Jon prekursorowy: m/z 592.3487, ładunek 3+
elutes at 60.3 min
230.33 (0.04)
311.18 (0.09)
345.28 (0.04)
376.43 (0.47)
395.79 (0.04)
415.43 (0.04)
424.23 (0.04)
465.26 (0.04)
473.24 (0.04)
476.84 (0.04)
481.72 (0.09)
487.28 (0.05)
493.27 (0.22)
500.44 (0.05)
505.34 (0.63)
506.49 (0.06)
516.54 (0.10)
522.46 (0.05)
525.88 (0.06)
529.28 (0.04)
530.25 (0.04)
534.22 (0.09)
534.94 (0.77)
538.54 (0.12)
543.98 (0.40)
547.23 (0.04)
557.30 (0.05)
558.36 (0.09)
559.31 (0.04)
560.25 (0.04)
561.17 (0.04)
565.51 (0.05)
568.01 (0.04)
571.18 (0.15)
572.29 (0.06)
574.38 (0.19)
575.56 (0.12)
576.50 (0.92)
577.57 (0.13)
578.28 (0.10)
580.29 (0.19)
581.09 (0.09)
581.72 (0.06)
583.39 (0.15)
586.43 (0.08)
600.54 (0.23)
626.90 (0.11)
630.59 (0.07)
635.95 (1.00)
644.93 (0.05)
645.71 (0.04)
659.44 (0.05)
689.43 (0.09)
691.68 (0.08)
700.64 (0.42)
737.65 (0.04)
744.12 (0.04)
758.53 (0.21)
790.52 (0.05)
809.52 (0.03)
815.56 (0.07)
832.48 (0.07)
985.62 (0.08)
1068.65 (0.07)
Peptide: (tmt)-AGGTEIGK(ac)TLAEK(tmt)
Certainty: 0.99
Not ruled out: none
Mods: a TMT 6/10/11-plex tag on the N-terminus, acetylation on K8 and a TMT 6/10/11-plex tag on K13; Formula: C72[13C]8H137N17[15N]2O25; Calculated mass: 1774.0242 Da; Intensity explained: 71%; Cleavages seen: 9 of 12; Source protein: Zinc finger Ran-binding domain-containing protein 2 (ZRANB2, O95218); Protein positions: 47-59; Residues the ladder does not order: A1-G3, E5-I6
Matched peaks:
376.43 y1+
415.43 b3+
493.27 b8++
505.34 y2+
506.49 y2+ isotope
516.54 b4+
534.94 b9-H2O++
543.98 b9++
558.36 y3-H2O+
559.31 y3-H2O+ isotope
576.50 y3+
577.57 y3+ isotope
586.43 p-H2O+++
600.54 b10++
626.90 b11-H2O++
630.59 y9++
635.95 b11++
689.43 y4+
691.68 b12-H2O++
700.64 b12++
758.53 b6+
790.52 y5+
815.56 b7+
985.62 b8+
1068.65 b9-H2O+

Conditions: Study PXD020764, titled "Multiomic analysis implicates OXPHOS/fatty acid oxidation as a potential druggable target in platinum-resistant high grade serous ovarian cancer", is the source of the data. The sample was prepared from Homo sapiens. Paired high grade serous ovarian cancer cell lines taken from three patients before and after acquiring platinum resistance were treated with carboplatin (8 and 24 hours) or vehicle, in biological triplicate, and profiled by multiomics to find pathways linked to resistance. These runs are the acetylome of the cell lines, multiplexed as six TMT-10plex groups, each with a pooled bridge channel. Sample details: material: cells; health: high grade serous ovarian cancer; extract: acetyl-lysine peptide enrichment (acetylome); multiplexed conditions: cell line pairs (platinum-sensitive and resistant), carboplatin 8 h, 24 h or vehicle, plus bridge channel. The enzyme used for digestion was trypsin. Instrument: Orbitrap Fusion; fragmentation: CID. Low-resolution MS/MS; allow 0.5 m/z on fragment masses.